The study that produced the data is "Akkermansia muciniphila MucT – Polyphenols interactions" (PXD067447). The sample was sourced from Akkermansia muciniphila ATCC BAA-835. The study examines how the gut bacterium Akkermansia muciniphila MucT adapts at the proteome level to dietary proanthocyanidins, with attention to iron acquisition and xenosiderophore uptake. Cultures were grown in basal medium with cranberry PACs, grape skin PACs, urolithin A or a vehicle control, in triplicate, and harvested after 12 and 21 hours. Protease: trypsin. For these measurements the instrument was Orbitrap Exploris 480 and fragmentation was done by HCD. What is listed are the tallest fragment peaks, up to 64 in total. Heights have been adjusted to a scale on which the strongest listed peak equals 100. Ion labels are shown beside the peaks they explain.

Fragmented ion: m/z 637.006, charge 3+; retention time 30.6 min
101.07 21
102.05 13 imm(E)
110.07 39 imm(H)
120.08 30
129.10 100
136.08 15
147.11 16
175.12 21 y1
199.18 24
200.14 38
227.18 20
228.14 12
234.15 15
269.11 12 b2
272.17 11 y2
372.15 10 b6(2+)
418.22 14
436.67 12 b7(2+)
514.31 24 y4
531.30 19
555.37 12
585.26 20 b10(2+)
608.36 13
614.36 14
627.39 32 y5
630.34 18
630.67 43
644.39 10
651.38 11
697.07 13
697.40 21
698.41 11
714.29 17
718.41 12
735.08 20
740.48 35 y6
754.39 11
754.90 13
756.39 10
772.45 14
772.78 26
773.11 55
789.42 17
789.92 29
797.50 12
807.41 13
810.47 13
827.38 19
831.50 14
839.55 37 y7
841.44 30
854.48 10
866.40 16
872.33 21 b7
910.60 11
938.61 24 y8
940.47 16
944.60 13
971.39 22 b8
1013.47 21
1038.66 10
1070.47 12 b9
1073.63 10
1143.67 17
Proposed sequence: HMTPM(+15.99)EEVVVLLNKPR, high
Elemental formula: C83H141N23O24S2; Explained intensity: 27%; Cleavages seen: 10 of 15; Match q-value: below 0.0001; Protein match: Pseudouridine synthase (Amuc_0242, B2UMD6); Residues: 66-81; Taxon: Akkermansia muciniphila; Measured neutral mass: 1907.996 Da; Stretches of unproven order: H1-M2, T3-E6, N13-K14